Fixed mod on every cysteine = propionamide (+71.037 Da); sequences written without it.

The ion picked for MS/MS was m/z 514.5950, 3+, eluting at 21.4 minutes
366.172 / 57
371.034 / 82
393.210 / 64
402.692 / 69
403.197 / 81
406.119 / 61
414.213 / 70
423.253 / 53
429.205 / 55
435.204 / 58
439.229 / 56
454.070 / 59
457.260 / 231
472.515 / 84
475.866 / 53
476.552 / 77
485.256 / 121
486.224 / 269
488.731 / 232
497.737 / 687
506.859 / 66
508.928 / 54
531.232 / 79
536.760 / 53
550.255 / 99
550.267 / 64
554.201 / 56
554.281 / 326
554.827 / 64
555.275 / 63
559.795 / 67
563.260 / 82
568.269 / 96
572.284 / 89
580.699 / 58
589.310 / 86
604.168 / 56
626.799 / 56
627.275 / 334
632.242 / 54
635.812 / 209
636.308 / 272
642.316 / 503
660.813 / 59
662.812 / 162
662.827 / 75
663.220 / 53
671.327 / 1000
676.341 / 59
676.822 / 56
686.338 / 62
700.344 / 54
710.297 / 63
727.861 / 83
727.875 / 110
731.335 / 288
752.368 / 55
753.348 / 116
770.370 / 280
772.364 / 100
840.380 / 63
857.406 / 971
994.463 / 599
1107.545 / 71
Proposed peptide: SLAYIHSQGVCHR (high, 99%)
Modified residues: only the fixed ones
Theoretical neutral mass: 1540.7569 Da
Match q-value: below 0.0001
Source protein: Glycogen synthase kinase-3 alpha (GSK3A, P49840)
Measured neutral mass: 1540.763 Da
Ion assignments:
y3	486.224
y5	642.316
y6	770.370
y7	857.406
y7 2+	429.205
y8	994.463
y8 2+	497.737
y9	1107.545
y9 2+	554.281
y10 2+	635.812
y11 2+	671.327
y12 2+	727.875
y4-NH3	568.269
y6-NH3	753.348
y7-NH3	840.380
y8-H2O 2+	488.731
y10-H2O 2+	626.799
y11-NH3 2+	662.812
internal-YIH	414.213
y10 2+ isotope	636.308

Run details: Organism(s): Homo sapiens. Sample conditions: material: cerebral cortex; clinical group: chronic traumatic encephalopathy; extract: sarkosyl-insoluble fraction. Peptides were generated by digestion with trypsin. The instrument was timsTOF Pro.